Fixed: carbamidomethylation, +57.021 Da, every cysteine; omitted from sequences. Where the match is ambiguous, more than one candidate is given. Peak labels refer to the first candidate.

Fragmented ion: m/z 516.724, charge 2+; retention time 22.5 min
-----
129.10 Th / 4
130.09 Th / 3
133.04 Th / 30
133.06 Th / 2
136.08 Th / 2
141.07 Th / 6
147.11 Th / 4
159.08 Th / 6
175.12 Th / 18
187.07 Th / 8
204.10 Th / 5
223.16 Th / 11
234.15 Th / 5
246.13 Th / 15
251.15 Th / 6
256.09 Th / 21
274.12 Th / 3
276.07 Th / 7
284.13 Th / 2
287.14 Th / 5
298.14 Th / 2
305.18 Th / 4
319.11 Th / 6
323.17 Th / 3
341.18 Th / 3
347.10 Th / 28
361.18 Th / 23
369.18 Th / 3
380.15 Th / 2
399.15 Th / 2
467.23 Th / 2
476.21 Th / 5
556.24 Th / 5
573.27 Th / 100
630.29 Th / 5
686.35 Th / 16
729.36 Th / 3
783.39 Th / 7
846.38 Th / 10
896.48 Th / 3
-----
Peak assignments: [(175.12, "y1 +R"), (361.18, "y3 +AD"), (476.21, "y4 +D"), (573.27, "y5 +P"), (287.14, "y5++"), (686.35, "y6 +L"), (846.38, "y7 +C"), (187.07, "b2 +AD"), (347.10, "b3 +C"), (556.24, "y5-NH3"), (159.08, "a2"), (319.11, "a3"), (246.13, "internal CL-CO"), (274.12, "internal CL"), (276.07, "internal DC"), (284.13, "internal PDA"), (399.15, "internal PDAD"), (133.04, "immonium C(cam)")]
Rank 1: ADCLPDADR
Certainty: 0.99
Chemical formula: C40H65N13O17S | Matched intensity: 73% | Bonds covered: 6 of 8 | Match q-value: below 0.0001 | From protein: Ankyrin repeat domain-containing protein 17 isoform X1 (LOC113496677, A0A7E5VUF2) | Location: 867-875 | Neutral mass: 1031.433 Da | Stretches of unproven order: A1-D2, A7-D8

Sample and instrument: The biological material was derived from Trichoplusia ni. Sample conditions: strain: High Five cells; material: purified recombinant human UBR4/KCMF1/CALM1 complex with copurified insect proteins; extract: HisTrap affinity and size-exclusion purification. The protein sample was treated with trypsin for digestion. Instrument: Orbitrap Exploris 480, HCD.